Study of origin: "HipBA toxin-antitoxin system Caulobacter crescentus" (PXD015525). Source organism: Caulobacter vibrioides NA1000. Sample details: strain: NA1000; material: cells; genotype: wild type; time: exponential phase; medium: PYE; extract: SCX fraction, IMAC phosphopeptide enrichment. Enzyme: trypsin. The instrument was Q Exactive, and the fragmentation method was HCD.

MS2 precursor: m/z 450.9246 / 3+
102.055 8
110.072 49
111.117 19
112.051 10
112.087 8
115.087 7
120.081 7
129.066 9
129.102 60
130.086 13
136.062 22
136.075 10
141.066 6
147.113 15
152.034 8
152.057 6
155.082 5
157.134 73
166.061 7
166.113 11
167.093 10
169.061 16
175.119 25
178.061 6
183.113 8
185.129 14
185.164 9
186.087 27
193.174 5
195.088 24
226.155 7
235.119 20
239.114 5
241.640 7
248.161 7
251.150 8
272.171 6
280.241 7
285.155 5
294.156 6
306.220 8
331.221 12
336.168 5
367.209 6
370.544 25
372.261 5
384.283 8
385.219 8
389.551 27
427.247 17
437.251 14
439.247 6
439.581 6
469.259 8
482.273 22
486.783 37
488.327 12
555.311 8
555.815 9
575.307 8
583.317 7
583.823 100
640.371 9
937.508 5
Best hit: ALGHVQSVVERR
Match confidence: very high
Mods: none
Calculated mass: 1349.7528 Da
Protein: Beta sliding clamp (dnaN, B8GXP6)
Residues: 13-24
Species: Caulobacter vibrioides
Precursor neutral mass: 1349.752 Da
Annotation:
102.055 8 immonium E
110.072 49 immonium H
111.117 19 unknown
112.051 10 unknown
112.087 8 immonium R-NH3
115.087 7 unknown
120.081 7 unknown
129.066 9 unknown
129.102 60 unknown
130.086 13 unknown
136.062 22 unknown
136.075 10 unknown
141.066 6 unknown
147.113 15 unknown
152.034 8 unknown
152.057 6 unknown
155.082 5 unknown
157.134 73 a2
166.061 7 unknown
166.113 11 y2²⁺
167.093 10 unknown
169.061 16 unknown
175.119 25 y1
178.061 6 unknown
183.113 8 unknown
185.129 14 b2
185.164 9 unknown
186.087 27 unknown
193.174 5 unknown
195.088 24 unknown
226.155 7 unknown
235.119 20 unknown
239.114 5 unknown
241.640 7 unknown
248.161 7 unknown
251.150 8 unknown
272.171 6 unknown
280.241 7 unknown
285.155 5 unknown
294.156 6 internal-GHV
306.220 8 unknown
331.221 12 y2
336.168 5 unknown
367.209 6 internal-VER-H2O
370.544 25 y9³⁺
372.261 5 unknown
384.283 8 unknown
385.219 8 internal-VER
389.551 27 y10³⁺
427.247 17 y11³⁺
437.251 14 y7²⁺
439.247 6 unknown
439.581 6 unknown
469.259 8 unknown
482.273 22 unknown
486.783 37 y8²⁺
488.327 12 unknown
555.311 8 y9²⁺
555.815 9 y9²⁺+i
575.307 8 y10-NH3²⁺
583.317 7 unknown
583.823 100 y10²⁺
640.371 9 y11²⁺
937.508 5 unknown